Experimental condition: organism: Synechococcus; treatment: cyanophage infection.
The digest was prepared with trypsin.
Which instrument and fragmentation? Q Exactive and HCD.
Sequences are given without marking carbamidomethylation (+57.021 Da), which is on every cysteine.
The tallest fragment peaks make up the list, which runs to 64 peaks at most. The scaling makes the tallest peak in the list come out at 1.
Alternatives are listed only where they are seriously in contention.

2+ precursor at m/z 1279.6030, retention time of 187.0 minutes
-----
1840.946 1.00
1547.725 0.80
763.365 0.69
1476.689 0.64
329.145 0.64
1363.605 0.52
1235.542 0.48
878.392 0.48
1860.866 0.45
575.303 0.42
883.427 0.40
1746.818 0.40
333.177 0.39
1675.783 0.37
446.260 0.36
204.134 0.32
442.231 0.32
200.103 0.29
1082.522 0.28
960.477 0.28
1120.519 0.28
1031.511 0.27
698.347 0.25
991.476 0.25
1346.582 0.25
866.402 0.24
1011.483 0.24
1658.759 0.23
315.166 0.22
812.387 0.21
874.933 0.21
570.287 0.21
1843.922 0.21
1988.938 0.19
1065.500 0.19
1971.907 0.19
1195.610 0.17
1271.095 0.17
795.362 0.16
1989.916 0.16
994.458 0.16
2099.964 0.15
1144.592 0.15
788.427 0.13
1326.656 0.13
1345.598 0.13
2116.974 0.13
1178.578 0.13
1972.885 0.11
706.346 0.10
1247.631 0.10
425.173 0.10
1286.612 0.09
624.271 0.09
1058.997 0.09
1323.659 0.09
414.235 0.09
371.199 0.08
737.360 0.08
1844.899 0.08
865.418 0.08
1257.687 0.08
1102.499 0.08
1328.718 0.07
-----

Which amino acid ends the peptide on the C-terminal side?
K, that is, lysine.

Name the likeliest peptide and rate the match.
AQEIQQNAQALQDELDGMEIEGK, confident

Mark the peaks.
{"1547.725": "y14", "763.365": "y7", "1476.689": "y13", "329.145": "b3", "1363.605": "y12", "1235.542": "y11", "878.392": "y8", "1860.866": "y17", "575.303": "y5", "883.427": "b8", "1746.818": "y16", "333.177": "y3", "1675.783": "y15", "446.260": "y4", "204.134": "y2", "442.231": "b4", "200.103": "b2", "1082.522": "b10", "1120.519": "y10", "698.347": "b6", "991.476": "y9", "1346.582": "y12-NH3", "866.402": "b8-NH3", "1011.483": "b9", "1658.759": "y15-NH3", "315.166": "y3-H2O", "812.387": "b7", "570.287": "b5", "1988.938": "y18", "1065.500": "b10-NH3", "1971.907": "y18-NH3", "1195.610": "b11", "1271.095": "precursor-NH3²⁺", "795.362": "b7-NH3", "994.458": "b9-NH3", "2099.964": "y19-NH3", "1345.598": "y12-H2O", "2116.974": "y19", "1178.578": "b11-NH3", "706.346": "y6", "1058.997": "y19²⁺", "1323.659": "b12", "414.235": "a4", "865.418": "b8-H2O", "1102.499": "y10-H2O"}

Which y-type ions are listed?
y2, y3, y4, y5, y6, y7, y8, y9, y10, y11, y12, y13, y14, y15, y16, y17, y18 and y19.

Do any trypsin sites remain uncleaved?
None.

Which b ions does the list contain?
b2, b3, b4, b5, b6, b7, b8, b9, b10, b11 and b12.